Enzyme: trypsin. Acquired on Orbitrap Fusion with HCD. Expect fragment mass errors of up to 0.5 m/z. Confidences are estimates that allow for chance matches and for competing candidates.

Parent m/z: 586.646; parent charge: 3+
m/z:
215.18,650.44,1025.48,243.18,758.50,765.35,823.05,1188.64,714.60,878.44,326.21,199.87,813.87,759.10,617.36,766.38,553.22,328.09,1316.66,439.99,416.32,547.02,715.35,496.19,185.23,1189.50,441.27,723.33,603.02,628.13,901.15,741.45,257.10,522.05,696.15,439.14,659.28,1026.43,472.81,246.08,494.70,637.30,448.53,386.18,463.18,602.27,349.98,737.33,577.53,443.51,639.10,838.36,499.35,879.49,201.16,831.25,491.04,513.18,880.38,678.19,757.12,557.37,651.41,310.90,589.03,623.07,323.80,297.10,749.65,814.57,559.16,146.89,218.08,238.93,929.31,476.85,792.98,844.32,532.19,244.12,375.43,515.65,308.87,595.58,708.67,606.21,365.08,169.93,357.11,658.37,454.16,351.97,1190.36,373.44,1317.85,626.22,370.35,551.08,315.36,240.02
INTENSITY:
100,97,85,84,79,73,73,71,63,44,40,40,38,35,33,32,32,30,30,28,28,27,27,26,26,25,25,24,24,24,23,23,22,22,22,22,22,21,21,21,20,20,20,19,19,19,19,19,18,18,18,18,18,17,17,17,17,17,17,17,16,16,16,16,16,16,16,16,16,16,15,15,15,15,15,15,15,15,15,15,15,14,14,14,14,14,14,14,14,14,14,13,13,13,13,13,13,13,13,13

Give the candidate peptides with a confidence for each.
IEAQQYFLDSFLRK (0.99)

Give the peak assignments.
215.18 → a2
243.18 → b2
416.32 → y3
439.99 → y7(2+)
513.18 → y8(2+)
553.22 → b5-NH3
650.44 → y5
651.41 → y5+i
758.50 → y12(2+)
765.35 → y6
766.38 → y6+i
823.05 → y13(2+)
878.44 → y7
879.49 → y7+i
1025.48 → y8
1026.43 → y8+i
1188.64 → y9
1189.50 → y9+i
1316.66 → y10
1317.85 → y10+i